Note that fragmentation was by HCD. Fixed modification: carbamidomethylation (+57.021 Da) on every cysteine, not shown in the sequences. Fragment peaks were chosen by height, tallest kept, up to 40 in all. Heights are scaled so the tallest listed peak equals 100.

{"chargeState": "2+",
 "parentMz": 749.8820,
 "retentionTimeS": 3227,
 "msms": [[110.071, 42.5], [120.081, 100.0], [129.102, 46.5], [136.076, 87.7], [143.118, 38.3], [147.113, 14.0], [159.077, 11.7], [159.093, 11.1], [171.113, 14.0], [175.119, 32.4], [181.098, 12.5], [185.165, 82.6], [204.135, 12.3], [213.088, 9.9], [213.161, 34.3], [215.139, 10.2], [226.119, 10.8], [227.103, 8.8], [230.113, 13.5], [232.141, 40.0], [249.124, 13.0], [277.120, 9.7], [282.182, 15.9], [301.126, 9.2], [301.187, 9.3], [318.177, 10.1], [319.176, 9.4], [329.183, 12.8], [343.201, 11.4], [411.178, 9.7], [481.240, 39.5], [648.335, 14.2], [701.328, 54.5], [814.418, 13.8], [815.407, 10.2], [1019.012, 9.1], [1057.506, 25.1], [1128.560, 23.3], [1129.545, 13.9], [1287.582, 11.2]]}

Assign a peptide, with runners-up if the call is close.
1. VLSAAGDALGYYNGK: very strong, 99%

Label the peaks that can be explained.
129.102: y1-H2O, 136.076: immonium Y, 143.118: int. LG-CO, 147.113: y1, 159.077: int. SA, 171.113: int. LG, 185.165: a2, 204.135: y2, 213.161: b2, 230.113: int. SAA, 282.182: b3-H2O, 318.177: y3, 343.201: int. LSAA, 481.240: y4, 701.328: y6, 814.418: y7, 1057.506: y10

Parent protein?
ADP-ribosylhydrolase ARH1 (ADPRH, P54922), residues 9 to 23.

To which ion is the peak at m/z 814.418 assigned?
The peak at m/z 814.418 is the ion y7, which here means the last 7 residues (LGYYNGK), charge 1+.